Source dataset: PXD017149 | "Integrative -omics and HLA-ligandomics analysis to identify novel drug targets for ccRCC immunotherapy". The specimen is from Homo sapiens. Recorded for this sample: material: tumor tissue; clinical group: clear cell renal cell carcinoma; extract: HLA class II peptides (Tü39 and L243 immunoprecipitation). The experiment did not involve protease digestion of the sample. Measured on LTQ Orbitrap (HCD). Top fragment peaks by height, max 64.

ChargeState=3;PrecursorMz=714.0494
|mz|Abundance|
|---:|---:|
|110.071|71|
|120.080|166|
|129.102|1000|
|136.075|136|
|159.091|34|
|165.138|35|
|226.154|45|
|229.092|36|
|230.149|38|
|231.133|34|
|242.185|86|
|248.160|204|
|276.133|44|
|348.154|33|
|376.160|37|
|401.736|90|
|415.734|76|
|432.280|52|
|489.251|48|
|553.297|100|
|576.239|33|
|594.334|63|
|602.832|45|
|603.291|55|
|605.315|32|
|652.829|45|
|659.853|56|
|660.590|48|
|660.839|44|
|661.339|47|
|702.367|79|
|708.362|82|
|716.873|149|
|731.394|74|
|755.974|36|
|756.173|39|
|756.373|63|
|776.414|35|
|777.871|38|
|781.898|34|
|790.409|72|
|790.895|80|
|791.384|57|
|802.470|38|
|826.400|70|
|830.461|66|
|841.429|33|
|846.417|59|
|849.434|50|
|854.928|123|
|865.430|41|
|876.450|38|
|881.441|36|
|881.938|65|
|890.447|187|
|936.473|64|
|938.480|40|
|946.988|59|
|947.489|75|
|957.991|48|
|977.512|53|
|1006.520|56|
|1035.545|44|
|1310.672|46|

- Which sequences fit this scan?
  KPPRDHVFQVNNFEALKT
Posterior probability: 99%

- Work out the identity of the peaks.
  y2 (248.160); b15++ (890.447); immonium F (120.080); b12++ (716.873); b14++ (854.928); b9++ (553.297); internal LK (242.185); internal PPRDHV (702.367); b7++ (415.734); b16++ isotope (947.489); b6 (731.394); b13++ (790.409); immonium H (110.071); b7 (830.461); b15-NH3++ (881.938); y8 (936.473); b5 (594.334); b14-NH3++ (846.417); b16++ (946.988); y17++ (1006.520); b11++ (659.853); y4 (432.280); y16++ (957.991); y11 (1310.672); b2 (226.154); b10++ (602.832); internal FQ (276.133); y9 (1035.545); b16-NH3++ (938.480); a7 (802.470); y2-H2O (230.149); internal NNF (376.160); internal NN (229.092); b15-H2O++ (881.441); b13-NH3++ (781.898); y2-NH3 (231.133); internal FEA (348.154); internal PRDHV (605.315)

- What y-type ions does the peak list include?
  y2, y4, y8, y9, y11, y16 and y17.

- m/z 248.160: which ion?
  The peak at m/z 248.160 belongs to y2, i.e. the last 2 residues (KT), charge 1+.